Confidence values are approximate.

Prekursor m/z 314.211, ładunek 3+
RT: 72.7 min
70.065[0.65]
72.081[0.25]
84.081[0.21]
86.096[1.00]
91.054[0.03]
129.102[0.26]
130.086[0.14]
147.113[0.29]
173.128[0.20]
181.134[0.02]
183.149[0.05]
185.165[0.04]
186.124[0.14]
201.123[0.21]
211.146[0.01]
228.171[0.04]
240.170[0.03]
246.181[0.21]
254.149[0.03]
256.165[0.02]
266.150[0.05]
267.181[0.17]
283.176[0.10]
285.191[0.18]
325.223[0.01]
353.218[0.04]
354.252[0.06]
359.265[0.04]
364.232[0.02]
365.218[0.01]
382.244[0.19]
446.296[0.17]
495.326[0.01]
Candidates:
1. GKVPLSLVK (confidence 0.50)
2. GKVPISLVK (confidence 0.50)
Leucine and isoleucine cannot be told apart here.
Matched peaks for the first candidate:
147.113 y_1
246.181 y_2
359.265 y_3
446.296 y_4
186.124 b_2
285.191 b_3
382.244 b_4
495.326 b_5
129.102 y_1-18
130.086 y_1-17
228.171 y_2-18
267.181 b_3-18
364.232 b_4-18
365.218 b_4-17
354.252 a_4
173.128 int. LS-28
183.149 int. PL-28
201.123 int. LS
211.146 int. PL
325.223 int. KVP
70.065 immonium P
72.081 immonium V
84.081 immonium K-17
86.096 immonium L/I

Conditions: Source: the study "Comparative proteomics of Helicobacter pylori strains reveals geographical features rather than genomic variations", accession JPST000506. Sample details: organism: Helicobacter pylori. Cleavage enzyme: trypsin.